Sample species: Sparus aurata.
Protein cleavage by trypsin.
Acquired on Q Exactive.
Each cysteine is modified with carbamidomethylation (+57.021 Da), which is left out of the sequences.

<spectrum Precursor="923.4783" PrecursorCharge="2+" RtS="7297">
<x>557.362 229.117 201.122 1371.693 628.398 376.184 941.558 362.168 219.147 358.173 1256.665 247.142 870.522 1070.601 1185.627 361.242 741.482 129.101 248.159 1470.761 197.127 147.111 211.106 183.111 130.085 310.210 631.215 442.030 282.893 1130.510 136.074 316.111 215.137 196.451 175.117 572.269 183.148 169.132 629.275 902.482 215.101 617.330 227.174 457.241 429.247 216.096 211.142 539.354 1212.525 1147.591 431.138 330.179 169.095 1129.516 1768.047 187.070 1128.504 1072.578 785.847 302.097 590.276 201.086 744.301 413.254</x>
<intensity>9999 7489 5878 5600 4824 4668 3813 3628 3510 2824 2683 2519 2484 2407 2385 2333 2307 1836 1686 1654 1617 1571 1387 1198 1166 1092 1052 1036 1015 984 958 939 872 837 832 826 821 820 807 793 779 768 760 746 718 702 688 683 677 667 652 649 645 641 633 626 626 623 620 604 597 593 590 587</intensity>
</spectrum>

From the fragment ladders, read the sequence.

With a charge of 2+, the precursor at m/z 923.4783 amounts to 1844.942 Da as a neutral molecule.

Stepping through the y ions from the C-terminus, beginning from water plus a proton (19.018):
y1 147.111: +128.093 = K
y2 248.159: +101.048 = T
y3 361.242: +113.083 = L/I
y5 557.362: +196.120 = maybe P + V; order not shown
y6 628.398: +71.036 = A
y7 741.482: +113.084 = L/I
y8 870.522: +129.040 = E
y9 941.558: +71.036 = A
y10 1070.601: +129.043 = E
y11 1185.627: +115.026 = D
y12 1256.665: +71.038 = A
y13 1371.693: +115.028 = D
y14 1470.761: +99.068 = V
What remains between the final y ion and the whole peptide (MH+)? 375.19 = an open gap

b ladder (N-terminus first), start = proton (1.007):
b2 229.117: +228.110 = maybe D + L/I, or E + V, or M + P; order not shown
b3 376.184: +147.067 = F
b5 590.276: +214.092 = maybe D + V; order not shown

These steps get as far as <gap 228.110>FVDADEAELA<gap 196.120>LTK, leaving the gaps open. L is written for L/I.

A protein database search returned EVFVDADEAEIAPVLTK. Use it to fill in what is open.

228.110 Da is EV, whose residues add up to 228.111.
196.120 Da is PV, whose residues add up to 196.121.
Calculated mass 1844.941 Da; observed 1844.942 Da.

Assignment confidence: 99%
Annotated peaks: 147.111 y1; 248.159 y2; 361.242 y3; 557.362 y5; 628.398 y6; 741.482 y7; 870.522 y8; 941.558 y9; 1070.601 y10; 1185.627 y11; 1256.665 y12; 1371.693 y13; 1470.761 y14; 229.117 b2; 376.184 b3; 590.276 b5; 129.101 y1-H2O; 130.085 y1-NH3; 539.354 y5-H2O; 211.106 b2-H2O; 358.173 b3-H2O; 457.241 b4-H2O; 572.269 b5-H2O; 201.122 a2; 169.095 internal-AP; 169.132 internal-PV-CO; 187.070 internal-DA; 197.127 internal-PV; 201.086 internal-EA; 215.101 internal-VD; 215.137 internal-LT; 219.147 internal-VF-CO; 247.142 internal-VF; 302.097 internal-DAD; 310.210 internal-PVL; 316.111 internal-ADE; 362.168 internal-FVD; 431.138 internal-DADE